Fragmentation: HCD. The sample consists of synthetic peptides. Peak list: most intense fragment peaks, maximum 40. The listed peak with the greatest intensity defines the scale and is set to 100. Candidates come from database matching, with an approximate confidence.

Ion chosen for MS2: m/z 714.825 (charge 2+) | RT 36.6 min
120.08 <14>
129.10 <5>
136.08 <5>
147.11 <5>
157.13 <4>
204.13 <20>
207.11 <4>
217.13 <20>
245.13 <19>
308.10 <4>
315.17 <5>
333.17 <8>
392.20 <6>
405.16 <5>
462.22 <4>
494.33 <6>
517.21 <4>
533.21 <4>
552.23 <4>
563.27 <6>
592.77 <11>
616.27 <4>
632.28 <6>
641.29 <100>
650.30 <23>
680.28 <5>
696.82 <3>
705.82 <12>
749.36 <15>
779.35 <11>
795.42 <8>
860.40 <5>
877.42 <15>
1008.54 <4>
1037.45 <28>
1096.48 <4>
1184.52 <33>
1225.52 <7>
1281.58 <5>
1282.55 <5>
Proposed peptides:
1) FPFC(+57.02)QVSTEEGK | confident
Formula: C63H93N15O21S; Theoretical neutral mass: 1427.6391 Da; Intensity explained: 91%; Cleavages seen: 11 of 11; Order not fixed by the main ion series: none
Peak identities: [(641.29, "y11(2+)"), (1184.52, "y10"), (1037.45, "y9"), (650.30, "y6"), (217.13, "a2"), (204.13, "y2"), (245.13, "b2"), (749.36, "y7"), (877.42, "y8"), (120.08, "imm(F)"), (705.82, "prec-18(2+)"), (779.35, "b6"), (592.77, "y10(2+)"), (333.17, "y3"), (1225.52, "b10"), (632.28, "y6-18"), (563.27, "y5"), (392.20, "b3"), (860.40, "y8-17"), (129.10, "y1-18"), (1282.55, "b11"), (147.11, "y1"), (680.28, "b5"), (315.17, "y3-18"), (405.16, "internal PFC(+57.02)"), (1281.58, "y11"), (1096.48, "b9"), (533.21, "internal PFC(+57.02)Q"), (308.10, "internal FC(+57.02)"), (462.22, "y4"), (552.23, "b4")]